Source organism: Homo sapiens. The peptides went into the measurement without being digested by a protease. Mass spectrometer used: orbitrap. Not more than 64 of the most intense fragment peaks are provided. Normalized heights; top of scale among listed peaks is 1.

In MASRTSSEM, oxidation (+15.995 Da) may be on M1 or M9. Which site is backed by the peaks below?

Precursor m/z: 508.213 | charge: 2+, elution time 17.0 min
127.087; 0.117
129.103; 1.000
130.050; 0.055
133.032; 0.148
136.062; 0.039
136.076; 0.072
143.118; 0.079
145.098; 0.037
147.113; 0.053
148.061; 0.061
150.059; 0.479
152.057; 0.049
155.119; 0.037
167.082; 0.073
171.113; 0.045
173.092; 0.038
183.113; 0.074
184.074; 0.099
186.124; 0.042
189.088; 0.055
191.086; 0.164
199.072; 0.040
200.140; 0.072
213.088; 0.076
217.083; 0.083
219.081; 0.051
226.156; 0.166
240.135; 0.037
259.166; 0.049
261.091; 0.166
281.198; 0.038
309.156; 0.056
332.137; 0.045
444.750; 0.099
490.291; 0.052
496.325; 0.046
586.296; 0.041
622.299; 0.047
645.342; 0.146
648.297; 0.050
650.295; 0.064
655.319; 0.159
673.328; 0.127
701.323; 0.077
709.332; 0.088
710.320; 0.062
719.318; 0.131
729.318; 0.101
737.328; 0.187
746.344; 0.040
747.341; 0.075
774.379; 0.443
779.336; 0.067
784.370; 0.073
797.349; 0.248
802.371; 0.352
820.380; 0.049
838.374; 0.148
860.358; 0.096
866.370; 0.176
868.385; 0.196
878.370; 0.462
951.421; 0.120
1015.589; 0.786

M1 bears the modification, and the peptide is M[Oxidation]ASRTSSEM. Looking at y1 at 150.059, y7 at 797.349 and y8 at 868.385, the match is with M1, not with M9.

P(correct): 0.99
Fragment ions: 150.06 [y1] | 710.32 [y6] | 797.35 [y7] | 868.39 [y8] | 219.08 [b2] | 650.30 [b6] | 737.33 [b7] | 866.37 [b8] | 261.09 [y2-H2O] | 779.34 [y7-H2O] | 586.30 [b6-CH4SO] | 673.33 [b7-CH4SO] | 719.32 [b7-H2O] | 802.37 [b8-CH4SO] | 191.09 [a2] | 622.30 [a6] | 709.33 [a7] | 838.37 [a8]